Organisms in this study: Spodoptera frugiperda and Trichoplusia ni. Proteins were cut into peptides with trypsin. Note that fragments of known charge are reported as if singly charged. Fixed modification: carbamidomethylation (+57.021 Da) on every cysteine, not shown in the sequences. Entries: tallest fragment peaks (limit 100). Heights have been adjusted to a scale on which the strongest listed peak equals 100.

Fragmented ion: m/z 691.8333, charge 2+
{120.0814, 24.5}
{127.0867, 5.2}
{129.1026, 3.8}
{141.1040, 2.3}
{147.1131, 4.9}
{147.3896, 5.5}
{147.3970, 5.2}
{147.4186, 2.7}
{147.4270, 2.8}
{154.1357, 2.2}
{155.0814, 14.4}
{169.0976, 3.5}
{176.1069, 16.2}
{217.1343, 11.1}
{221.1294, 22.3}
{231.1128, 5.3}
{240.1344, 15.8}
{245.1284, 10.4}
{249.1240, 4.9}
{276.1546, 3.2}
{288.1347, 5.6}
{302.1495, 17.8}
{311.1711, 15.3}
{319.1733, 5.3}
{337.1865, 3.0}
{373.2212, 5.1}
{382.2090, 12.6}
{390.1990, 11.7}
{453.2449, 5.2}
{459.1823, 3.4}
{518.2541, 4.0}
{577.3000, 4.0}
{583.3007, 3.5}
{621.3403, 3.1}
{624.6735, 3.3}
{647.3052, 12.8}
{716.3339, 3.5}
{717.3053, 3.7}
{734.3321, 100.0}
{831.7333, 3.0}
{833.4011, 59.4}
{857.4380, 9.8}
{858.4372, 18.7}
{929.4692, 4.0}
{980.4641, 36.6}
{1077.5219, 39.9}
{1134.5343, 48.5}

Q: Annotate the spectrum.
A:
y1 +K 147.1131
y2 +E 276.1546
y3 +N 390.1990
y4 +Q 518.2541
y5 +E 647.3052
y6 +S 734.3321
y7 +V 833.4011
y8 +F 980.4641
y9 +P 1077.5219
y10 +G 1134.5343
b2 +FT 249.1240
y1-H2O 129.1026
y6-NH3 717.3053
b2-H2O 231.1128
b3-H2O 288.1347
a2 221.1294
int. GP-CO 127.0867
int. GP 155.0814
int. PF-CO 217.1343
int. PF 245.1284
int. GPF 302.1495
int. SEQN 459.1823
Imm-F 120.0814

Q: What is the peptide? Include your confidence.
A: FTGPFVSEQNEK (prob. 0.99)

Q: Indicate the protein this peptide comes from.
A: P protein-like isoform X1 (LOC113498458, A0A7E5W0W0, Trichoplusia ni), residues 268 to 279.

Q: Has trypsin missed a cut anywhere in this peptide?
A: No missed cleavages.